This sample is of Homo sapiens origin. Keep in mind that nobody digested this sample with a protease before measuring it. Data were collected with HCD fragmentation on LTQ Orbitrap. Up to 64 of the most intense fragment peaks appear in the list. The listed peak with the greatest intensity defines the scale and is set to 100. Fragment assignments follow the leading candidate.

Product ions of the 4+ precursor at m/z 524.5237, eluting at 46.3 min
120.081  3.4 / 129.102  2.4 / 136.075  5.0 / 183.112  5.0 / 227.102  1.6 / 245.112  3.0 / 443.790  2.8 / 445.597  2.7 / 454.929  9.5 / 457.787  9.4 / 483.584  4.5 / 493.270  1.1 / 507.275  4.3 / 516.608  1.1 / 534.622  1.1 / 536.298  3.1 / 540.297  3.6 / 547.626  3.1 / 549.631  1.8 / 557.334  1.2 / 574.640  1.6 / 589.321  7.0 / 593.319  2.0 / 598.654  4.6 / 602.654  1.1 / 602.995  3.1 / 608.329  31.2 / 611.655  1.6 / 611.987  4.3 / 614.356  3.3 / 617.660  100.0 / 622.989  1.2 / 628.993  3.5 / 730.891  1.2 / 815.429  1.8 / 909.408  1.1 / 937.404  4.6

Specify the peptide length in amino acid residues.
It has 17 residues.

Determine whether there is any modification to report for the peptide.
Yes, it carries cyclisation to pyroglutamate on the N-terminus.

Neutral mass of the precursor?
Mass (neutral) 2094.066 Da, computed as (m/z − 1.00728) × 4.

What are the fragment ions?
y2 +PE = 245.11, y13+++ = 536.30, y14+++ +D = 574.64, y15+++ +Y = 628.99, b7 = 937.40, b11+++ = 483.58, b12+++ +V = 516.61, b13+++ +V = 549.63, b14+++ +F = 598.65, b15+++ +G = 617.66, y2-H2O = 227.10, y9-NH3++ = 507.28, b13-NH3++ = 815.43, a2 = 183.11, a7 = 909.41, Imm-F = 120.08, Imm-Y = 136.08

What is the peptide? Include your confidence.
[Gln->pyro-Glu]-QVYDYREKRARVVFGPE
Confidence: 99%
Alternatives: nothing close

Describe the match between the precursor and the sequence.
m/z calculated: 524.5234. Resulting error: +0.5 ppm.

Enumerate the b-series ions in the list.
b7, b11, b12, b13, b14 and b15.